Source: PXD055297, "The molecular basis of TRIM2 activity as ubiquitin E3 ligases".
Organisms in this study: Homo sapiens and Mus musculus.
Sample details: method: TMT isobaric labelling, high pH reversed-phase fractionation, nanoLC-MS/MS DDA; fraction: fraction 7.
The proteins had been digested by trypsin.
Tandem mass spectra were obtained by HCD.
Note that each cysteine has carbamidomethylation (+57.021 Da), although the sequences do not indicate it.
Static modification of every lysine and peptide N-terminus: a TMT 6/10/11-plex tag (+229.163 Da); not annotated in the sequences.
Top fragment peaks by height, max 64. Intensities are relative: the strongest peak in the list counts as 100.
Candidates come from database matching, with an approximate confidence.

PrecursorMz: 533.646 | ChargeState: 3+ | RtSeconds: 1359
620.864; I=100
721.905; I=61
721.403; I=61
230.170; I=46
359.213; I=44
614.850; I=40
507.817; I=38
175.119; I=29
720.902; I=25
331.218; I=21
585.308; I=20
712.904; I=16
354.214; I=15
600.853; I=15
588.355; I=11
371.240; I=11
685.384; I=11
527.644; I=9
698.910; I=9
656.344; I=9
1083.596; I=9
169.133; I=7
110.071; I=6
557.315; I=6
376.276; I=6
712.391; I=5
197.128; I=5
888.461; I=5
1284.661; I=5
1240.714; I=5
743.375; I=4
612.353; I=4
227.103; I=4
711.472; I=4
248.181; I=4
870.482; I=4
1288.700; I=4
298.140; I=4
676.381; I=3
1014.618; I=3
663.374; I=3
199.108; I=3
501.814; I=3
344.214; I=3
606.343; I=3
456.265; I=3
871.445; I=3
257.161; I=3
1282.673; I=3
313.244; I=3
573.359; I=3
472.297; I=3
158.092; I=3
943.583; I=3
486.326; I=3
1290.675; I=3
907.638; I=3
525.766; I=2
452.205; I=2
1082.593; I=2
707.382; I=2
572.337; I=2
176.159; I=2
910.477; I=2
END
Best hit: EPEASQKPVR
Posterior probability: 99%
Runners-up: none
Formula: C64[13C]8H121N17[15N]2O21 | Calculated mass: 1597.9194 Da | Share of listed intensity explained: 64% | Bond coverage: 8 of 9 | Protein: Protein 4.1 (Epb41, P48193) | Location: 197-206 | Protein's organism: Mus musculus | Precursor neutral mass: 1597.916 Da
Peak annotations: 158.092 -> y1-NH3, 169.133 -> int PV-CO, 175.119 -> y1, 197.128 -> int PV, 199.108 -> int PE-CO, 227.103 -> int PE, 230.170 -> whole tag, 257.161 -> y2-NH3, 298.140 -> int PEA, 331.218 -> a1, 354.214 -> y3-NH3, 359.213 -> b1, 371.240 -> y3, 456.265 -> b2, 472.297 -> y6++, 486.326 -> int QK, 507.817 -> y7++, 527.644 -> prec-H2O+++, 557.315 -> a3, 572.337 -> y8++, 573.359 -> int SQK, 585.308 -> b3, 606.343 -> b7-NH3++, 612.353 -> y9-NH3++, 614.850 -> b7++, 620.864 -> y9++, 656.344 -> b4, 663.374 -> b8++, 711.472 -> y4-NH3, 712.904 -> b9++, 743.375 -> b5, 870.482 -> int PEASQK, 943.583 -> y6, 1014.618 -> y7, 1240.714 -> y9